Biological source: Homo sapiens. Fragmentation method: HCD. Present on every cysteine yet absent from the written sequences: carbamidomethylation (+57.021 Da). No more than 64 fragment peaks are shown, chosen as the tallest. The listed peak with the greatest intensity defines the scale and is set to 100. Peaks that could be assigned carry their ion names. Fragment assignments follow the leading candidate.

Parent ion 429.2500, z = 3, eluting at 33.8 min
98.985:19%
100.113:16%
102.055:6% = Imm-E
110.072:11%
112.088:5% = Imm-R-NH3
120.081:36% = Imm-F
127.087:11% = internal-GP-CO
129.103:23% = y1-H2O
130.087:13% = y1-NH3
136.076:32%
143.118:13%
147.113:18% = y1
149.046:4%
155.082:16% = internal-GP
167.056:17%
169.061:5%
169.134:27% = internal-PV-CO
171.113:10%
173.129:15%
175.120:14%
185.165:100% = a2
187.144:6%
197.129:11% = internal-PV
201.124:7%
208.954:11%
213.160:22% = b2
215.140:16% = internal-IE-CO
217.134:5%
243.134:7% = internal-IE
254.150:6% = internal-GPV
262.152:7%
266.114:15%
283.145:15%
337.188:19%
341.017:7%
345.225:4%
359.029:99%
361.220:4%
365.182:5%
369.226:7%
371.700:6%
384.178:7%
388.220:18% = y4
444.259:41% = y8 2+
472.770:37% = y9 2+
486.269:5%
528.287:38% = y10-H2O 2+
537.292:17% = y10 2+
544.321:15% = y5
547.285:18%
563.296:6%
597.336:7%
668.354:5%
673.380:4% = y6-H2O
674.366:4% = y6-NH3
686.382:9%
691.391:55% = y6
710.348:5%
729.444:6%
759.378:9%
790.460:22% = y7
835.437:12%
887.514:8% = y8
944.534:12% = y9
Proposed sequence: VIEGPVFRPGSK (very likely)
Mods: none | Molecular formula: C59H96N16O16 | Monoisotopic mass: 1284.7190 Da | Error: +7.1 ppm | Intensity explained: 56% | Protein: Desmoglein-1 (DSG1, Q02413) | Residues whose order the peaks leave open: V1-I2, P9-S11